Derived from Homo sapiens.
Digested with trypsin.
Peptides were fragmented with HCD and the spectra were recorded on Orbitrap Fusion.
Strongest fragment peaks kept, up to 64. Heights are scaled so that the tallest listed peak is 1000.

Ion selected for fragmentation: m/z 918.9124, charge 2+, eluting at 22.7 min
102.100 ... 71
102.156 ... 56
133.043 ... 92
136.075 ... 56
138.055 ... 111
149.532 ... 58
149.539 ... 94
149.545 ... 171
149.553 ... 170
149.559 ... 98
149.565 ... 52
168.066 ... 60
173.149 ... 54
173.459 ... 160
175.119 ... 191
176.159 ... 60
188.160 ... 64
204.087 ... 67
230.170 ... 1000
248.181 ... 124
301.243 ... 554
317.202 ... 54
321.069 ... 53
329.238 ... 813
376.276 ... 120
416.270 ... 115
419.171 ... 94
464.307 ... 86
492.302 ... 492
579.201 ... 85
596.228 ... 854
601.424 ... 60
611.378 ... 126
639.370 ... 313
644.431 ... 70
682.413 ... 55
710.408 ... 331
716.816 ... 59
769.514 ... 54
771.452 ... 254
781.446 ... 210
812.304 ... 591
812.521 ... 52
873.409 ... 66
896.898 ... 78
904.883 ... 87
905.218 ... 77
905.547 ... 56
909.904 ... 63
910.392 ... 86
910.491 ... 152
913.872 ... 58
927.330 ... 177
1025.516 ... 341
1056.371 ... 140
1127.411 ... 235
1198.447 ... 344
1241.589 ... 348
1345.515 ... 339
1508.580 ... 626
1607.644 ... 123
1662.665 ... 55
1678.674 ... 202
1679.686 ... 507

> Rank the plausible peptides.
[TMT6plex]-VYFAAEDTDC[Carbamidomethyl]C[Carbamidomethyl]TR
ID confidence: firm, 99%

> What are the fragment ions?
m/z 175.119: y1
m/z 596.228: y4
m/z 812.304: y6
m/z 927.330: y7
m/z 1056.371: y8
m/z 1127.411: y9
m/z 1198.447: y10
m/z 1345.515: y11
m/z 1508.580: y12
m/z 329.238: b1
m/z 492.302: b2
m/z 639.370: b3
m/z 710.408: b4
m/z 781.446: b5
m/z 910.491: b6
m/z 1025.516: b7
m/z 1241.589: b9
m/z 419.171: y3-NH3
m/z 579.201: y4-NH3
m/z 301.243: a1
m/z 464.307: a2
m/z 611.378: a3
m/z 682.413: a4
m/z 909.904: p-H2O^2
m/z 910.392: p-NH3^2
m/z 321.069: internal-C[Carbamidomethyl]C[Carbamidomethyl]
m/z 133.043: imm(C(cam))
m/z 136.075: imm(Y)
m/z 230.170: cleaved tag

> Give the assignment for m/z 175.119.
The identity of the m/z 175.119 peak is y1: the last residue (R), charge 1+.